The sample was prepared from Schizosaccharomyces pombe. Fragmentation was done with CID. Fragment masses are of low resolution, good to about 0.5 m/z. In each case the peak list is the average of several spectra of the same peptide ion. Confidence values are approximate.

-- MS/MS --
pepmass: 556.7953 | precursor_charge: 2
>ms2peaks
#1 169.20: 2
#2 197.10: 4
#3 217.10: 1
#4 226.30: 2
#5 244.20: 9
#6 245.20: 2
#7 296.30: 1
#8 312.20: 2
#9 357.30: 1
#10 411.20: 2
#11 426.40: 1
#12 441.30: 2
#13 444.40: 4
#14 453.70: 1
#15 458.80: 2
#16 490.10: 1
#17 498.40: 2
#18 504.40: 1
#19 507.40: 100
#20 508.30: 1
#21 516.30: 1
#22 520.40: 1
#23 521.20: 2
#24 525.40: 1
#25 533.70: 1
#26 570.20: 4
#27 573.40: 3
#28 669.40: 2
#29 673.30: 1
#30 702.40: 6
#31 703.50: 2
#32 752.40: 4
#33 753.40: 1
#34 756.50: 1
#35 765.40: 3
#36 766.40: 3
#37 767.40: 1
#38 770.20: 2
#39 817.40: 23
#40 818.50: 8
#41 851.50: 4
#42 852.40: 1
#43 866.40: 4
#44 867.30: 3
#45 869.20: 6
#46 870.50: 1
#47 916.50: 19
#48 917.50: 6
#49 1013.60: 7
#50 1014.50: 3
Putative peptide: VPVDEESIPK
Posterior probability: 0.99
Alternatives: n/a
PTMs: none
Molecular formula: C49H81N11O18
Intensity explained: 77%
Bonds covered: 8 of 9
From protein: Uncharacterized protein C12C2.04 (SPBC12C2.04, Q09745)
Taxon: Schizosaccharomyces pombe
Residues the ladder does not order: P9-K10
Assignments: 169.20 is a2, 197.10 is b2, 244.20 is y2, 357.30 is y3, 411.20 is b4, 444.40 is y4, 507.40 is y9(2+), 573.40 is y5, 669.40 is b6, 702.40 is y6, 703.50 is y6 M+1, 817.40 is y7, 818.50 is y7 M+1, 851.50 is b8-H2O, 852.40 is b8-H2O M+1, 916.50 is y8, 917.50 is y8 M+1, 1013.60 is y9, 1014.50 is y9 M+1